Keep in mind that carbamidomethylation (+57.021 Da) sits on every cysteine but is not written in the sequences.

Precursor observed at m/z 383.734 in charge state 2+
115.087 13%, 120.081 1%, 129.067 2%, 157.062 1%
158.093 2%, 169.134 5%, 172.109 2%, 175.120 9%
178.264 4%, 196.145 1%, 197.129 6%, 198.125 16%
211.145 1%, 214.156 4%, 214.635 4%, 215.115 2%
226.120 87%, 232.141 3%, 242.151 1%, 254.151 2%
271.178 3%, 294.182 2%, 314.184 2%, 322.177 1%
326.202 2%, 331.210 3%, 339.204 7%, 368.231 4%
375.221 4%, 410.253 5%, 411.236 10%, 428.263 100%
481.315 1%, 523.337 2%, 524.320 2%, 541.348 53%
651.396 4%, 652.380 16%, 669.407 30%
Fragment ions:
m/z 158.093: y1-17
m/z 169.134: PV-28 internal
m/z 175.120: y1
m/z 197.129: PV internal
m/z 198.125: a2
m/z 211.145: IP internal
m/z 214.156: QI-28 internal
m/z 214.635: y4^2
m/z 215.115: y2-17
m/z 226.120: b2
m/z 232.141: y2
m/z 242.151: QI internal
m/z 254.151: PVG internal
m/z 271.178: y5^2
m/z 314.184: y3-17
m/z 322.177: b3-17
m/z 331.210: y3
m/z 339.204: b3
m/z 375.221: prec-17^2
m/z 410.253: y4-18
m/z 411.236: y4-17
m/z 428.263: y4
m/z 524.320: y5-17
m/z 541.348: y5
m/z 652.380: y6-17
m/z 669.407: y6
Proposed peptides:
  PQIPVGR (0.99)
Elemental formula: C34H59N11O9
Theoretical neutral mass: 765.4497 Da
Cleavages seen: 6 of 6
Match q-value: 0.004
Organism: Rhizobium etli
Residues the ladder does not order: none

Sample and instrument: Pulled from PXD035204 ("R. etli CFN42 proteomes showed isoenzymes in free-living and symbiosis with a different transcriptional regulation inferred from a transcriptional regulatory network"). Organism of origin: Rhizobium etli CFN 42. Conditions of this sample: strain: CFN42; material: bacteroids from root nodules; setting: symbiosis with Phaseolus vulgaris; time: 18 days post-inoculation. Proteins were proteolysed with trypsin. Fragment spectra were generated by HCD and measured on LTQ.